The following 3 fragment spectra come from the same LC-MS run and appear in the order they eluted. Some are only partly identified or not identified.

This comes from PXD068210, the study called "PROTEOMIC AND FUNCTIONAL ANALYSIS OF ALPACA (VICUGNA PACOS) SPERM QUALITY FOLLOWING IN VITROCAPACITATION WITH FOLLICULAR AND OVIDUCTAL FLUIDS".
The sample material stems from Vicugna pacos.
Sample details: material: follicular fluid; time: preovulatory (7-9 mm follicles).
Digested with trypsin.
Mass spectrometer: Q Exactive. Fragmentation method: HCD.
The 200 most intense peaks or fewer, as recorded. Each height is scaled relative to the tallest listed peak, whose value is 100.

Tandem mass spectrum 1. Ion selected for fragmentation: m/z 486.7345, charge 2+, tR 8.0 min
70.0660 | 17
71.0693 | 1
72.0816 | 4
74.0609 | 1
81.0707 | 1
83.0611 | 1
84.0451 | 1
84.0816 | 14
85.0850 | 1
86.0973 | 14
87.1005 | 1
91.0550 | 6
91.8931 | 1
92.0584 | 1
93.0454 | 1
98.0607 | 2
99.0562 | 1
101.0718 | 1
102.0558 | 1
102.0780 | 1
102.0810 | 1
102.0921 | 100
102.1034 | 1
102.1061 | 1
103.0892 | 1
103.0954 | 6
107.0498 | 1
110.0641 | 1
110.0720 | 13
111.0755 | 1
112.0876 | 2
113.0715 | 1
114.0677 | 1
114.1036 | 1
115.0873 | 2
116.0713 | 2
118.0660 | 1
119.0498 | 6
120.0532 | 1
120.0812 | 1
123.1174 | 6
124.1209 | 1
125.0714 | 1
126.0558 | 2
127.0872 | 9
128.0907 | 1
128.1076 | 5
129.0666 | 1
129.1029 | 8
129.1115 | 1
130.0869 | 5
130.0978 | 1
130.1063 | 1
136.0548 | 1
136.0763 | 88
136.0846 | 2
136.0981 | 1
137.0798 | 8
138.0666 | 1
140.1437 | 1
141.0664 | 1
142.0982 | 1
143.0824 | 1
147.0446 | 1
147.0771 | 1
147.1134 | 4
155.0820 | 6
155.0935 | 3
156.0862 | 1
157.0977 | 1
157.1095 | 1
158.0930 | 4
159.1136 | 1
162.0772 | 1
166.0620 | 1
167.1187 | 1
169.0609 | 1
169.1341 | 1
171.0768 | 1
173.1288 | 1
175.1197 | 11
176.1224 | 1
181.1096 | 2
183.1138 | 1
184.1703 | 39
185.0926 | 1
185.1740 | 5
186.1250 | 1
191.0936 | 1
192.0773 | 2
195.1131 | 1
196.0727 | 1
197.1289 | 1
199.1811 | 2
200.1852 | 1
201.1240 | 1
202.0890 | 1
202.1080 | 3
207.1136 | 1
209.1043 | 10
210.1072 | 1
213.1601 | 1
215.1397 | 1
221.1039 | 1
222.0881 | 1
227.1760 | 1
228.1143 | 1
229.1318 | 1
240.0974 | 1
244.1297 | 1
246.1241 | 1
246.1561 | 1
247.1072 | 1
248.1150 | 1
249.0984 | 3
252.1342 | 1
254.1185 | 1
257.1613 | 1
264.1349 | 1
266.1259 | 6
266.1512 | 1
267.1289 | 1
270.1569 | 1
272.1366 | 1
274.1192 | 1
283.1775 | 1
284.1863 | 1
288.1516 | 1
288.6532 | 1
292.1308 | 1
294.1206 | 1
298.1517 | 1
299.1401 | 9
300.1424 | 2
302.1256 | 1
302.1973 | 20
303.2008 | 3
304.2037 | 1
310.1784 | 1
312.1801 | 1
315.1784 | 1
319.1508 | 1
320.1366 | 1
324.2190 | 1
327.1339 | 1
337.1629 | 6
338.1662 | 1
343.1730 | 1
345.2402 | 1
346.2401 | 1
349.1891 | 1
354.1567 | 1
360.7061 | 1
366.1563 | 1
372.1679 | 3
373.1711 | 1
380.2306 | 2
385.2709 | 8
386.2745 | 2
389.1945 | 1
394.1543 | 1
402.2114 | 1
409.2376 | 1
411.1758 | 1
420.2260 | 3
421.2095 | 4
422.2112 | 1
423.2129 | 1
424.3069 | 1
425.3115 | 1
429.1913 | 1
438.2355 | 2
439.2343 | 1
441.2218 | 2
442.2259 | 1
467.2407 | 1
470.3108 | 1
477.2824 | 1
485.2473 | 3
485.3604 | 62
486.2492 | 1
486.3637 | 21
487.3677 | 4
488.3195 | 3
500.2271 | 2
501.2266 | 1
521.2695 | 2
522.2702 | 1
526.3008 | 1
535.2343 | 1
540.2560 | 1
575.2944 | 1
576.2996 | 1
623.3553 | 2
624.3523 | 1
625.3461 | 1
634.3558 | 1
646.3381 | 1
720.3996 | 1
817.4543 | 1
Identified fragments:
147.1134: y1
310.1784: y2
438.2355: y3
575.2944: y4
288.1516: y4²⁺
646.3381: y5
327.1339: b2
535.2343: b4
129.1029: y1-H2O
130.0869: y1-NH3
420.2260: y3-H2O
421.2095: y3-NH3
299.1401: a2
337.1629: internal AHQ
372.1679: internal YAH
429.1913: internal HQY
500.2271: internal YAHQ
84.0451: Imm-Q-NH3
84.0816: Imm-K-NH3
101.0718: Imm-Q
110.0720: Imm-H
136.0763: Imm-Y
85.0850: Imm-K-NH3 M+1
111.0755: Imm-H M+1
137.0798: Imm-Y M+1
288.6532: y4²⁺ M+1
300.1424: a2 M+1
338.1662: internal AHQ M+1
373.1711: internal YAH M+1
422.2112: y3-NH3 M+1
501.2266: internal YAHQ M+1
576.2996: y4 M+1
Sequence: YYAHQYK
Confidence in the match: very likely
Elemental formula: C47H61N11O12
Calculated monoisotopic mass: 971.4501 Da
Explained intensity: 27%
Bond coverage: 5 of 6
Measured neutral mass: 971.454 Da
Specificity: one end was not made by the enzyme

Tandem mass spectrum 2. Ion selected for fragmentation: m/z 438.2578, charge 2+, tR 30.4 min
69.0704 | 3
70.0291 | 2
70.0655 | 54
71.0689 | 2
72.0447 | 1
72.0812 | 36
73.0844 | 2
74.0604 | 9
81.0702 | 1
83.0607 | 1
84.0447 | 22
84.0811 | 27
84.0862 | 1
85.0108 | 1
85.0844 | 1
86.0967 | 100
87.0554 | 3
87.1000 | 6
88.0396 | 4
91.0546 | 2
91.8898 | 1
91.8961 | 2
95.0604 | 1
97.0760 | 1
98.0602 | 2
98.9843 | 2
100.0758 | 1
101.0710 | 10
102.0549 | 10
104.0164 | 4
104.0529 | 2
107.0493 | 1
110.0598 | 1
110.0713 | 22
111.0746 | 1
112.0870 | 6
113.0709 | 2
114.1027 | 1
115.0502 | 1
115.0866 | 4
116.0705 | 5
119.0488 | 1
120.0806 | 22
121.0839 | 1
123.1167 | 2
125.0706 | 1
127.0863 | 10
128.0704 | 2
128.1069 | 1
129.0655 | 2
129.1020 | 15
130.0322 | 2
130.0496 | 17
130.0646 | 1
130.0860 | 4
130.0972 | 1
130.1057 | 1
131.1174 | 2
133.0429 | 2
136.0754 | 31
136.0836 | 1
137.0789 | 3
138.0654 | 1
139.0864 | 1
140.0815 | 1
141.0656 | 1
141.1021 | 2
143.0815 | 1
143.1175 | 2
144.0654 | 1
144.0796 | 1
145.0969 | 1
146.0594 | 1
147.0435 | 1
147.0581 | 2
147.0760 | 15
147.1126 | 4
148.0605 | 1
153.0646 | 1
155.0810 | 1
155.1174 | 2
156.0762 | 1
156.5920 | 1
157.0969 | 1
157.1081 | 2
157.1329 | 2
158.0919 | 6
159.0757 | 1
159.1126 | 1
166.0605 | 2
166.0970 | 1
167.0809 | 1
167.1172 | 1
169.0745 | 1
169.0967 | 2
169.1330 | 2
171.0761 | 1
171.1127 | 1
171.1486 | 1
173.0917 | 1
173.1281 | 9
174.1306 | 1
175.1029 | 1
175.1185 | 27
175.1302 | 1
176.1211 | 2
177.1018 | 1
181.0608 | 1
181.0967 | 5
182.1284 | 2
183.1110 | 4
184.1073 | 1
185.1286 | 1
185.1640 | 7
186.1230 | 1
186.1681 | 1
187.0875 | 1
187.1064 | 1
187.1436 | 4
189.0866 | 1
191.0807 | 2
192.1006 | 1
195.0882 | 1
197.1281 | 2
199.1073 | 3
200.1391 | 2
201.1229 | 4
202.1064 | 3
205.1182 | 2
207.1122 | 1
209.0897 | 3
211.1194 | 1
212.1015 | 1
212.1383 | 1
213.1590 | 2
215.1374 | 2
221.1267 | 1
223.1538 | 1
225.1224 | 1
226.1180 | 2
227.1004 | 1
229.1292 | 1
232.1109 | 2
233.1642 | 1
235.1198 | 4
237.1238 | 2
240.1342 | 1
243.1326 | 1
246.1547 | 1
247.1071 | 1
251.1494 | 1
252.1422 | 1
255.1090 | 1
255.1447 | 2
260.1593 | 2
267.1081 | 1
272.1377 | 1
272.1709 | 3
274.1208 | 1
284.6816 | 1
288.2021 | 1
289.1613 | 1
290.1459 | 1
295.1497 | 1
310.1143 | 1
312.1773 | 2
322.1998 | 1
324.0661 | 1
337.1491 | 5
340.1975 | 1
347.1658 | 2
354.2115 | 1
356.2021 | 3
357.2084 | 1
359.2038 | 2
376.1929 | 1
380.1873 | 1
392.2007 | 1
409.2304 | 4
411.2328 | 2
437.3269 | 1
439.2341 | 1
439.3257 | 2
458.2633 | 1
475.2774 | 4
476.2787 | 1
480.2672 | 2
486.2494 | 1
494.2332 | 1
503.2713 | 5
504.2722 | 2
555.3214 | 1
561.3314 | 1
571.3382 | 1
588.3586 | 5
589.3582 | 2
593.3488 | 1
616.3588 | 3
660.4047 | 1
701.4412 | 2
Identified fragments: none made
Sequence: no reliable match
Measured neutral mass: 874.501 Da

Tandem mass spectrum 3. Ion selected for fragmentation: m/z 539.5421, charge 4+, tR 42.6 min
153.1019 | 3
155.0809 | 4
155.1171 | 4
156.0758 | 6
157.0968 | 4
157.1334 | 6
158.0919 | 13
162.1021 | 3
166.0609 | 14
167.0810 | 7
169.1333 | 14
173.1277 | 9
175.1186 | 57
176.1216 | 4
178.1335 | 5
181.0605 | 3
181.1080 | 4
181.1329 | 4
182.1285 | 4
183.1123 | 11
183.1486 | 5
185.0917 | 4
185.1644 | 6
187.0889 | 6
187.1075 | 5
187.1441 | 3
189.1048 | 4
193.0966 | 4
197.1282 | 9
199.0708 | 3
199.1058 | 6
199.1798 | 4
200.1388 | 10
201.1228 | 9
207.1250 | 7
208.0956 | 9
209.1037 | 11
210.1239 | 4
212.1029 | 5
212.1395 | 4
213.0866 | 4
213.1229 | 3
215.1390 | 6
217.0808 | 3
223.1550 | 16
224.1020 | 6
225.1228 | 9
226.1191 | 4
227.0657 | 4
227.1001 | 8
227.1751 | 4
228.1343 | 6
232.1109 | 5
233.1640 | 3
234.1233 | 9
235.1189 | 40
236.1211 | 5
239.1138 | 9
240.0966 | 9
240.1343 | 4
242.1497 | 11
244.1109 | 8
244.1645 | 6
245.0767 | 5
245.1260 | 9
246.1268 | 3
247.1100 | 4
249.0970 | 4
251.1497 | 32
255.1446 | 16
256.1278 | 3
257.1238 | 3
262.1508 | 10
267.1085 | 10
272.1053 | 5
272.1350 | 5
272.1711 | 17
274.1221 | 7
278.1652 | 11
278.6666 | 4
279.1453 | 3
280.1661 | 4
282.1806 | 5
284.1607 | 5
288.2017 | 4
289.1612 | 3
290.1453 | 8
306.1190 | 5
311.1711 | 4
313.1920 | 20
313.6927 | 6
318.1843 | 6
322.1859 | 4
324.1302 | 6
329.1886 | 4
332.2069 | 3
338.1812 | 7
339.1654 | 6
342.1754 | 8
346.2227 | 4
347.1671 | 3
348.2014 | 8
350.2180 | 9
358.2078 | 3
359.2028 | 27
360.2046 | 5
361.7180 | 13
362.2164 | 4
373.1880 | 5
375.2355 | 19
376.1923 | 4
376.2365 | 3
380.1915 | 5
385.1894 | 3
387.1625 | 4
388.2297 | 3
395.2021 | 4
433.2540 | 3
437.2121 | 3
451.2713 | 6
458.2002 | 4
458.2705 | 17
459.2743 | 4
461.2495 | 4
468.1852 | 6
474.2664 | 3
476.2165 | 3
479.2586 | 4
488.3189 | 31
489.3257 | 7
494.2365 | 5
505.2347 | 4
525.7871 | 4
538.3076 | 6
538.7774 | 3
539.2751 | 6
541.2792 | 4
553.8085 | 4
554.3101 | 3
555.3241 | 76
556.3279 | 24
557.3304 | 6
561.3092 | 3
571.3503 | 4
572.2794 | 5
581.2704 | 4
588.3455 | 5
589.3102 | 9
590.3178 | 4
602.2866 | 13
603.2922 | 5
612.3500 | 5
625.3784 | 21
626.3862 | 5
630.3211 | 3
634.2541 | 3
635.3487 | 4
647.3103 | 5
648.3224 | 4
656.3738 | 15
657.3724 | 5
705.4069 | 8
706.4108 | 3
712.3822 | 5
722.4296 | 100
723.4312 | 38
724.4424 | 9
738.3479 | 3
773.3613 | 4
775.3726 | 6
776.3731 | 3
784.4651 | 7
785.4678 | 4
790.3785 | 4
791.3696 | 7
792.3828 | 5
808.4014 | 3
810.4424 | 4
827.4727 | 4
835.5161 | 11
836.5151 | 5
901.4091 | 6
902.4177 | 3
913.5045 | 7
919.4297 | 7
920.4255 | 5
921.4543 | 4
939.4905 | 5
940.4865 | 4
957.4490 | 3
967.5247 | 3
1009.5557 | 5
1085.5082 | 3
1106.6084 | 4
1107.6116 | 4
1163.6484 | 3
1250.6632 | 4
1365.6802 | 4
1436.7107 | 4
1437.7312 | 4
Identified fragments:
175.1186: y1
262.1508: y2
375.2355: y3
488.3189: y4
625.3784: y5
313.1920: y5²⁺
722.4296: y6
361.7180: y6²⁺
835.5161: y7
1009.5557: y8
1106.6084: y9
553.8085: y9²⁺
1250.6632: y11
1365.6802: y12
479.2586: y17⁴⁺
242.1497: b2
158.0919: y1-NH3
245.1260: y2-NH3
358.2078: y3-NH3
705.4069: y6-NH3
225.1228: b2-NH3
322.1859: internal LHA
324.1302: internal HAD
348.2014: internal LPH
350.2180: internal VLH
385.1894: internal PC(pam)L
437.2121: internal LHAD
176.1216: y1 M+1
246.1268: y2-NH3 M+1
313.6927: y5²⁺ M+1
362.2164: y6²⁺ M+1
376.2365: y3 M+1
489.3257: y4 M+1
554.3101: y9²⁺ M+1
626.3862: y5 M+1
706.4108: y6-NH3 M+1
723.4312: y6 M+1
836.5151: y7 M+1
1107.6116: y9 M+1
Sequence: LQQVLHADSGPC(pam)LPHLLSR
Confidence in the match: very likely
Elemental formula: C94H155N29O27S
Calculated monoisotopic mass: 2154.1368 Da
Explained intensity: 31%
Bond coverage: 12 of 18
Measured neutral mass: 2154.139 Da